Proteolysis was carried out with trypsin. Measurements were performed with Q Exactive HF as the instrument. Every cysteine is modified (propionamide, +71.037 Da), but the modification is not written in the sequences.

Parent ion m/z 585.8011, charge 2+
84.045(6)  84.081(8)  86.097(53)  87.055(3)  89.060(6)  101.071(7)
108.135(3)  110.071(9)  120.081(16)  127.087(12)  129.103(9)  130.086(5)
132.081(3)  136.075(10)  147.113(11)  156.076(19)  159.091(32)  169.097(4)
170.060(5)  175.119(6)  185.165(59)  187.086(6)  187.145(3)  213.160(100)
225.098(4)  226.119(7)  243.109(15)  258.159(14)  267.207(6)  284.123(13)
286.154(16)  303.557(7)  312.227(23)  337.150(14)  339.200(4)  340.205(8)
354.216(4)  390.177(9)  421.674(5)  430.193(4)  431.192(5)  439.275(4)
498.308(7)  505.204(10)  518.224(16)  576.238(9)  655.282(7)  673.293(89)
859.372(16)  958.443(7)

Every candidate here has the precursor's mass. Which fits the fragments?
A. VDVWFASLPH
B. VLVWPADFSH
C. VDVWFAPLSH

B = VLVWPADFSH.

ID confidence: very high
Peaks accounted for: 156.076: y1, 243.109: y2, 390.177: y3, 505.204: y4, 576.238: y5, 673.293: y6, 337.150: y6²⁺, 859.372: y7, 430.193: y7²⁺, 958.443: y8, 213.160: b2, 312.227: b3, 498.308: b4, 225.098: y2-H2O, 655.282: y6-H2O, 185.165: a2, 169.097: int(PA), 258.159: int(VW-CO), 284.123: int(PAD), 286.154: int(VW), 431.192: int(PADF), 518.224: int(PADFS), 86.097: L/I immonium, 110.071: H immonium, 120.081: F immonium, 159.091: W immonium